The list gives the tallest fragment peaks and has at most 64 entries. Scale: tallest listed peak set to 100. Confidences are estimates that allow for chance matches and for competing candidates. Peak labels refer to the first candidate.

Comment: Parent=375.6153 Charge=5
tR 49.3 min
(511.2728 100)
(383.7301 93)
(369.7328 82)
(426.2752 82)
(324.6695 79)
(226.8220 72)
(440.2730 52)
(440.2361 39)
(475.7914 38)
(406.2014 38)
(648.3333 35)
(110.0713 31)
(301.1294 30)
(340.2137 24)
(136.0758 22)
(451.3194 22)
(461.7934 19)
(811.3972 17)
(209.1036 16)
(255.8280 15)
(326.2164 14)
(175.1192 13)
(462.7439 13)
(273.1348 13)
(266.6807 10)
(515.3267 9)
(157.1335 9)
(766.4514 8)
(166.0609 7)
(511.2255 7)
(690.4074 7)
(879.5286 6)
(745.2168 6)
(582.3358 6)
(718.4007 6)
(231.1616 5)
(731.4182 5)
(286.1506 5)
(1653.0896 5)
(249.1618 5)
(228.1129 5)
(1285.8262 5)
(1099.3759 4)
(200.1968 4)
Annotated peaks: y1 at 175.1192, y3 at 440.2361, y4 at 511.2728, y5 at 648.3333, y5++ at 324.6695, y6 at 811.3972, y6++ at 406.2014, y7++ at 462.7439, b1++ at 231.1616, b2++ at 266.6807, b3++ at 340.2137, b4 at 766.4514, b4++ at 383.7301, b5++ at 440.2730, b6++ at 475.7914, y2-NH3 at 286.1506, b2-NH3 at 515.3267, HA internal at 209.1036, YH-CO internal at 273.1348, YH internal at 301.1294, imm(H) at 110.0713, imm(Y) at 136.0758
Sequences that fit:
  (+304.21)-RAFSLAIYHAHQR	0.99
PTMs: a TMTpro tag on the N-terminus
Molecular formula: C79[13C]7H133N25[15N]2O20
Theoretical neutral mass: 1873.0396 Da
Share of listed intensity explained: 64%
Bonds covered: 11 of 12
Observed mass: 1873.040 Da
Residues whose order the peaks leave open: H11-Q12

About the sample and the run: Proteolytic enzyme: trypsin. Instrument for these spectra: Orbitrap Fusion Lumos.